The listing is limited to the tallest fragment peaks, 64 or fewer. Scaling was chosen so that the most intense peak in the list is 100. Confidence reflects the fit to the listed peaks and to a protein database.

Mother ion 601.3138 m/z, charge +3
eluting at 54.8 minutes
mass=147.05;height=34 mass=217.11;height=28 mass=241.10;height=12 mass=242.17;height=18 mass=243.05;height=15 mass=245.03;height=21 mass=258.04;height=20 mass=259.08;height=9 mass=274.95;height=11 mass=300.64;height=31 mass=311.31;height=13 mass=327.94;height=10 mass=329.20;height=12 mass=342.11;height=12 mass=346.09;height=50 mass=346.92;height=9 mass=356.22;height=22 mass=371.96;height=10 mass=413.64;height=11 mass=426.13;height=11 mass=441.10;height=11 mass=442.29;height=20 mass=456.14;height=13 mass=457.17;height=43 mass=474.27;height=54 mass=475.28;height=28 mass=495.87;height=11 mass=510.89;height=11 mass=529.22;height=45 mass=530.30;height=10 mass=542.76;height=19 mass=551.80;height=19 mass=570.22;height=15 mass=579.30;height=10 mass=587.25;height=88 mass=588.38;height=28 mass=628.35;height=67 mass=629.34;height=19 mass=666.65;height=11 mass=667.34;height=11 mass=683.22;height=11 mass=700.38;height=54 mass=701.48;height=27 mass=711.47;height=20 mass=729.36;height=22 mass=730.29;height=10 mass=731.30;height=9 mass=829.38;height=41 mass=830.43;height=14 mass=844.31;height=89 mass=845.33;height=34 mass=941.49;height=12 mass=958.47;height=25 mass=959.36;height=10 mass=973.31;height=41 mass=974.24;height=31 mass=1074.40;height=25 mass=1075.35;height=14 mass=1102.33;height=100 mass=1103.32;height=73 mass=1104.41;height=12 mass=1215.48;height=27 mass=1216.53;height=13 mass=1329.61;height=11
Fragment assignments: 147.05 (y_1) | 258.04 (y_2-NH3) | 274.95 (y_2) | 346.09 (y_3) | 413.64 (b_8-H2O²⁺) | 442.29 (b_4) | 456.14 (y_4-H2O) | 457.17 (y_4-NH3) | 474.27 (y_4) | 529.22 (b_5) | 530.30 (b_5 isotope) | 542.76 (b_10-H2O²⁺) | 551.80 (b_10²⁺) | 570.22 (y_5-NH3) | 587.25 (y_5) | 588.38 (y_5 isotope) | 628.35 (b_6) | 629.34 (b_6 isotope) | 700.38 (y_6) | 701.48 (y_6 isotope) | 729.36 (b_7) | 730.29 (b_7 isotope) | 829.38 (y_7) | 830.43 (y_7 isotope) | 844.31 (b_8) | 845.33 (b_8 isotope) | 958.47 (y_8) | 959.36 (y_8 isotope) | 973.31 (b_9) | 974.24 (b_9 isotope) | 1102.33 (b_10) | 1103.32 (b_10 isotope) | 1215.48 (b_11) | 1216.53 (b_11 isotope)
Best candidate: GRIDSVTDEEILQAQK
Posterior probability: 99%
PTMs: none | Precursor error: -1.2 ppm | Bonds covered: 12 of 15 | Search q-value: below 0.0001 | Species: Filifactor alocis | Order not shown by the fragments: G1-D4

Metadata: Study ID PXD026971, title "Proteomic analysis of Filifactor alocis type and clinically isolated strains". Sample source (organism): Filifactor alocis. Plate-grown cells (FAA, anaerobic, 3 days) suspended in PBS, digested with PreOmics iST kit; nano-LC C18 (EASY-Spray) 110 min gradient, Orbitrap Fusion DDA, HCD ion trap MS/MS; pooled reference sample for Progenesis label-free quantification. Experimental condition: material: cells; medium: fastidious anaerobe agar; time: 3 days; extract: tryptic digest (PreOmics iST). Protease: trypsin. Peptides were fragmented with HCD and the spectra were recorded on Orbitrap Fusion. Fragment m/z values are accurate only to about 0.5.